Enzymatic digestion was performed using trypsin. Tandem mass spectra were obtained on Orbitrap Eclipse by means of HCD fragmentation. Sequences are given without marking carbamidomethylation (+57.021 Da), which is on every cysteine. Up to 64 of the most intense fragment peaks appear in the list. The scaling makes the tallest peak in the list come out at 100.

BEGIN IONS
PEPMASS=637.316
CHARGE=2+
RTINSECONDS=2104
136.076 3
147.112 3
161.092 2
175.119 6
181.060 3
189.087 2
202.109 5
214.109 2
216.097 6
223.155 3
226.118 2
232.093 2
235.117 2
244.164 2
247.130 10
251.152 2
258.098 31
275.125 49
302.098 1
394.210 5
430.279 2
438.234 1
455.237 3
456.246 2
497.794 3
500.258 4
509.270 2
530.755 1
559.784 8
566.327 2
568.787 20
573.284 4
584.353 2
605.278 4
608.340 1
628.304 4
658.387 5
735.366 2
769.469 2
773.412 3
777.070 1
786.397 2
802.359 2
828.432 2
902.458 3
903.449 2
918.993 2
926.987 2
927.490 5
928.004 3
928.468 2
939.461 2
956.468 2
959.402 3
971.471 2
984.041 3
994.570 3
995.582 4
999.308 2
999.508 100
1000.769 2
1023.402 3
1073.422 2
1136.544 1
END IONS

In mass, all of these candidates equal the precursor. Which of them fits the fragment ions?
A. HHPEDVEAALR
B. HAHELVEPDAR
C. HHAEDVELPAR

HHPEDVEAALR, option A. A count of matched b and y ions gives 9 for A, 3 for B and 6 for C.

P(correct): 99%
Fragment ions: 175.119: y1, 430.279: y4, 658.387: y6, 773.412: y7, 902.458: y8, 999.508: y9, 500.258: y9++, 568.787: y10++, 275.125: b2, 559.784: y10-H2O++, 247.130: a2, 235.117: HP internal